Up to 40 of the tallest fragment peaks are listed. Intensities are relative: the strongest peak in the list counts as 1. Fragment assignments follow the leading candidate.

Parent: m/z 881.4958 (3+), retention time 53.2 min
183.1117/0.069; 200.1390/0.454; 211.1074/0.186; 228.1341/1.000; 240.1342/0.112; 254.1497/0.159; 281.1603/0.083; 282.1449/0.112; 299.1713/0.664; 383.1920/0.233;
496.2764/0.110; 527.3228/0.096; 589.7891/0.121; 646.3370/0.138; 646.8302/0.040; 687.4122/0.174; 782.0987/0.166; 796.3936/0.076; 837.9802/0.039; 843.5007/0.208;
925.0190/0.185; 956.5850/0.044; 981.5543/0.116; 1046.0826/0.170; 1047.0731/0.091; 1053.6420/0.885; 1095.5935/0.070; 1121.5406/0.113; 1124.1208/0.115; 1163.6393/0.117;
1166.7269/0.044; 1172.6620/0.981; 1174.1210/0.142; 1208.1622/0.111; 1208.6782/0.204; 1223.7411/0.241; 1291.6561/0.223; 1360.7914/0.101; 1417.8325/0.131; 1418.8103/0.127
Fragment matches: 687.4122 y7; 843.5007 y9; 956.5850 y10; 1053.6420 y11; 527.3228 y11^2; 1166.7269 y12; 1223.7411 y13; 1360.7914 y14; 1417.8325 y15; 837.9802 y18^2; 925.0190 y20^2; 981.5543 y21^2; 1046.0826 y22^2; 1124.1208 y24^2; 1172.6620 y25^2; 782.0987 y25^3; 1208.1622 y26^2; 228.1341 b2; 299.1713 b3; 1163.6393 y25-H2O^2; 211.1074 b2-NH3; 281.1603 b3-H2O; 282.1449 b3-NH3; 200.1390 a2; 254.1497 int PGV; 383.1920 int PGVE; 496.2764 int PGVEI
Assignment: NLAPGVEISSGSLGHGLPLGVGTALGLR, almost certain
Mods: none
Chemical formula: C116H196N34O36
Calculated monoisotopic mass: 2641.4551 Da
Cleavages seen: 15 of 27
From protein: Transketolase (RAM_03325, A0A9R0NRC3)
Observed mass: 2641.466 Da

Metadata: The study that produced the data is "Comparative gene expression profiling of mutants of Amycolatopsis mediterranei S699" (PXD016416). In terms of species, the sample is from Amycolatopsis mediterranei S699. The sample: material: cells. The digestion used trypsin. Instrument | Q Exactive.